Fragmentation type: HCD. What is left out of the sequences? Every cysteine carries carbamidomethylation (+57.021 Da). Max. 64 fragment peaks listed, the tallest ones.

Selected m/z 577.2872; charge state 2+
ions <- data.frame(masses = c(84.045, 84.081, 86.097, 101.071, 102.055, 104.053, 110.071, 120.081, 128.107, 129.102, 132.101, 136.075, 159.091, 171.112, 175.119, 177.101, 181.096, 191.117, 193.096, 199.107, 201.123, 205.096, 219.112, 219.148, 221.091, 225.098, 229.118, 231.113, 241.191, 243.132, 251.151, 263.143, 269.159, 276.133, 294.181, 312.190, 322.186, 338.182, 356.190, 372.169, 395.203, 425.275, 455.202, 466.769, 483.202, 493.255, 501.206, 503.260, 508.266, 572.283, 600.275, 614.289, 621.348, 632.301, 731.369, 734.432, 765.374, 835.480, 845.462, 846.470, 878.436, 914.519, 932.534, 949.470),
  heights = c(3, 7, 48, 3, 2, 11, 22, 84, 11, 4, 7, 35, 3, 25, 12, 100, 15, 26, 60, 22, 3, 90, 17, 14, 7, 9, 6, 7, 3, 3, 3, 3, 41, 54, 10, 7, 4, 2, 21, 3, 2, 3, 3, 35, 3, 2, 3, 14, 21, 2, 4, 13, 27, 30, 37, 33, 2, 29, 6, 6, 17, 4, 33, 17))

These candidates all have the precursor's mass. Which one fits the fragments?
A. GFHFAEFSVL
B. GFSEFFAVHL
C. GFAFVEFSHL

Candidate C. Counting the matched b and y ions gives 3 for A, 4 for B and 10 for C.

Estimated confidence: 99%
Interpreted peaks: immonium E-H2O = 84.045; immonium L/I = 86.097; immonium E = 102.055; immonium H = 110.071; immonium F = 120.081; y1 = 132.101; a2 = 177.101; internal FA-CO = 191.117; internal VE-CO = 201.123; b2 = 205.096; internal FA = 219.112; internal SH = 225.098; internal VE = 229.118; y2-H2O = 251.151; y2 = 269.159; b3 = 276.133; y3-H2O = 338.182; y3 = 356.190; internal EFSH = 501.206; y4 = 503.260; y5-H2O = 614.289; y5 = 632.301; y6 = 731.369; y7 = 878.436; y8 = 949.470